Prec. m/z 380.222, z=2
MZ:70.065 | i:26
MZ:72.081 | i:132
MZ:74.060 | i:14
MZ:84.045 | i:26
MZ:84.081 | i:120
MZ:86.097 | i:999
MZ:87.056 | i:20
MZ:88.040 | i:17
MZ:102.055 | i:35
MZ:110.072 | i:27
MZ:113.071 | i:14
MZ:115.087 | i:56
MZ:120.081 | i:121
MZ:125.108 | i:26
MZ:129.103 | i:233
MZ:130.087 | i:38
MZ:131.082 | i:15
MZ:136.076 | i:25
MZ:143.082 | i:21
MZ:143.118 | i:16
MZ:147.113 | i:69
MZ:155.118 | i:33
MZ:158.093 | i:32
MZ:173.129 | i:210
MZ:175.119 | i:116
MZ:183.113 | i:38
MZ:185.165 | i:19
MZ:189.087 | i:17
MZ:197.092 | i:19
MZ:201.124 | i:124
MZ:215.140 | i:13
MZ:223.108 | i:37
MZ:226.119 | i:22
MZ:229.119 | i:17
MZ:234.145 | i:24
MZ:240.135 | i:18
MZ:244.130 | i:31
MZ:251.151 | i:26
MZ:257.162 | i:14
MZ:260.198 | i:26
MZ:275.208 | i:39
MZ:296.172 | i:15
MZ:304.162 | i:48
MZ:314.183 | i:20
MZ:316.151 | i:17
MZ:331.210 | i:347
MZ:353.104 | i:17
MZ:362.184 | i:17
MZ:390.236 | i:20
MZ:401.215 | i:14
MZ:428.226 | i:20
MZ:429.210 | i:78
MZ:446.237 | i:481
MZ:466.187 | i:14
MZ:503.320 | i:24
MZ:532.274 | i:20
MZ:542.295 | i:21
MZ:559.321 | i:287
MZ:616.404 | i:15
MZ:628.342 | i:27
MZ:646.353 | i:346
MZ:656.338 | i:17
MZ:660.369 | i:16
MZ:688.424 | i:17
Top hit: LSIN[+0.9840]GVR
Reliability: confident
Other possibilities: none
Modified residues: deamidation on N4; Calculated mass: 758.4287 Da; Intensity explained: 69%; Bonds covered: 5 of 6; Residues whose order the peaks leave open: G5-V6
Peaks accounted for: Imm-V 72.081 | Imm-L/I 86.097 | y1-NH3 158.093 | a2 173.129 | y1 175.119 | b2-H2O 183.113 | b2 201.124 | IN[+0.9840] internal 229.119 | y2-NH3 257.162 | y3-NH3 314.183 | SIN[+0.9840] internal 316.151 | y3 331.210 | y4-H2O 428.226 | y4-NH3 429.210 | y4 446.237 | y5-NH3 542.295 | y5 559.321 | y6-H2O 628.342 | y6 646.353

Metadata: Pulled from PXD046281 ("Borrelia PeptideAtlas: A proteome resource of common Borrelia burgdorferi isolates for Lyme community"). Sample organism: Borreliella burgdorferi. Experimental condition: run type: fraction series; strain: B31-5A4; extract: total proteome, high pH reversed-phase fractionation; fraction: fraction 11.